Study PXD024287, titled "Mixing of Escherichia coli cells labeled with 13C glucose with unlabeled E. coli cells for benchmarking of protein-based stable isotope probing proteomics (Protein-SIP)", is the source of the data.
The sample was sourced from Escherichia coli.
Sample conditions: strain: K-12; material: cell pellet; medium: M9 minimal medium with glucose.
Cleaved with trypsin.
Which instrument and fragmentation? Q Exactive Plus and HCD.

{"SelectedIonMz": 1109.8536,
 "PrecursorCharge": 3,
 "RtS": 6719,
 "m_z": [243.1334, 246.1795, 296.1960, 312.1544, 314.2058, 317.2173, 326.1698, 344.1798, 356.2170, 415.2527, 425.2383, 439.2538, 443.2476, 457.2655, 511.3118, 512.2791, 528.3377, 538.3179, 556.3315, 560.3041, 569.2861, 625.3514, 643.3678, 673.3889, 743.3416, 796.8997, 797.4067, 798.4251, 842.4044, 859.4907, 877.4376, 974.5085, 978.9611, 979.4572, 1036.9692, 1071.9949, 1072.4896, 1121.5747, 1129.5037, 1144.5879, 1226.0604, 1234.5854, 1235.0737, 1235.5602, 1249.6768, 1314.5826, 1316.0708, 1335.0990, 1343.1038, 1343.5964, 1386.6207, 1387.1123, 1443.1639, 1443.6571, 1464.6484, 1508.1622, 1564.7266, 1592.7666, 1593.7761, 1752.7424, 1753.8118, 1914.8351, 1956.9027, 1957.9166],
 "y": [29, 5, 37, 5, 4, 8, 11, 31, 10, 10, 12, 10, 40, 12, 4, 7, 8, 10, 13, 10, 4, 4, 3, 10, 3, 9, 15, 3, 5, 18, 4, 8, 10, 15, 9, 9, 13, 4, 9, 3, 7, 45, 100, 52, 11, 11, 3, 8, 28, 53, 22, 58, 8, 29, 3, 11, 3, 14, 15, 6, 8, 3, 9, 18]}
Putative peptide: VTLELSGC[Carbamidomethyl]PIDADGFC[Carbamidomethyl]PMDKFDSVLNEAVK
Confidence in the match: very high, 99%
PTMs: carbamidomethylation on C8 and carbamidomethylation on C16
Mass error: -3.6 ppm
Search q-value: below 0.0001
Protein: Glucose-1-phosphatase (agp, P19926)
Organism: Escherichia coli
Residues the ladder does not order: V1-L3, P9-I10, A12-D13, G14-C16, P17-D19, S23-V24, N26-E27, V29-K30
Fragment annotation: y2 = 246.1795, b3-18 = 296.1960, b3 = 314.2058, y3 = 317.2173, internal PID = 326.1698, internal TLE = 344.1798, internal LEL = 356.2170, a4 = 415.2527, b4-18 = 425.2383, b4 = 443.2476, internal TLEL = 457.2655, a5 = 528.3377, b5-18 = 538.3179, b5 = 556.3315, y5 = 560.3041, y11^2 = 625.3514, b6 = 643.3678, y6 = 673.3889, y14^2 = 796.8997, y14^2 13C = 797.4067, b8-18 = 842.4044, y8 = 859.4907, y9 = 974.5085, y17^2 = 978.9611, y17^2 13C = 979.4572, y19^2 = 1071.9949, y19^2 13C = 1072.4896, y10 = 1121.5747, y20^2 = 1129.5037, y22^2 = 1234.5854, y11 = 1249.6768, y23^2 = 1314.5826, y24^2 = 1343.1038, y24^2 13C = 1343.5964, y25^2 = 1386.6207, y25^2 13C = 1387.1123, y26^2 = 1443.1639, y17 = 1956.9027, y17 13C = 1957.9166